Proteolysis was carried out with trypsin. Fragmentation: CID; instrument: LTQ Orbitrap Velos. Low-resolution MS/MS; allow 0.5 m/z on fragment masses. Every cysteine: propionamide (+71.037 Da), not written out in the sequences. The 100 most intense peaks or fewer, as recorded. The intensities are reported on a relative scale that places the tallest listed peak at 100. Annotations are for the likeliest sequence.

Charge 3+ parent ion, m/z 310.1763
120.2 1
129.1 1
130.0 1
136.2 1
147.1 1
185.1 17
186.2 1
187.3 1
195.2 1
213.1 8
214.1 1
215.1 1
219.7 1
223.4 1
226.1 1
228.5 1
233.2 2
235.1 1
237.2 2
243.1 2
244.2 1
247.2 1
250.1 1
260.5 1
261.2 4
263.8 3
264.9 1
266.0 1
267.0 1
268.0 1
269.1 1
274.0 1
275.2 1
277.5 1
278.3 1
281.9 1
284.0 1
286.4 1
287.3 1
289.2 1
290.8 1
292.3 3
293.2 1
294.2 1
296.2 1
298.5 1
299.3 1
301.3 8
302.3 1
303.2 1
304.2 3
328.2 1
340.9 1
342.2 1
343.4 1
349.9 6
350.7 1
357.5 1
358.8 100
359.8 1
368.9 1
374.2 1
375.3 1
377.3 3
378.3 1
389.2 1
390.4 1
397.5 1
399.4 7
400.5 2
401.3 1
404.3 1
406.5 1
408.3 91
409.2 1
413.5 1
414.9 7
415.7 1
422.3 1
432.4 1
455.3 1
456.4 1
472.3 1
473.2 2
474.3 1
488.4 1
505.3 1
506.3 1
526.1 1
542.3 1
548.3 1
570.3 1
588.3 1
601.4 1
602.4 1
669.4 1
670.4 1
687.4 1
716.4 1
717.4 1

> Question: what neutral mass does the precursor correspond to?
Evaluating 3 × (m/z − 1.00728) gives 927.507 Da.

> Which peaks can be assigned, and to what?
237.2 = y3 2+ +YYK | 358.8 = y5 2+ +DK | 408.3 = y6 2+ +V | 213.1 = b2 +LV | 399.4 = y6-H2O 2+ | 185.1 = a2 | 304.2 = prec-H2O 3+

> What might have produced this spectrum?
LVDKYYK
Probability correct: 99%